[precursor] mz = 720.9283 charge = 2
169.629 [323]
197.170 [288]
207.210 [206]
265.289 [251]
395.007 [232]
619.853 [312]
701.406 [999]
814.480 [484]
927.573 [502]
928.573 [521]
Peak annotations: 701.406: y7; 814.480: y8 +I; 927.573: y9 +L; 619.853: y12-18^2; 928.573: y9 iso1
ID: IAETVLIPVGMVAK (confidence 60%) or none of these (confidence 40%)

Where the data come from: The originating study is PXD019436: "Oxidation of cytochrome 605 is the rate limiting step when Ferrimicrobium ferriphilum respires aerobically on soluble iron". The sample material stems from Ferrimicrobium acidiphilum DSM 19497. Sample conditions: strain: DSM 19497; material: cells. Digestion of the proteins employed trypsin. Mass spectrometer: Orbitrap Fusion. Fragmentation method: HCD.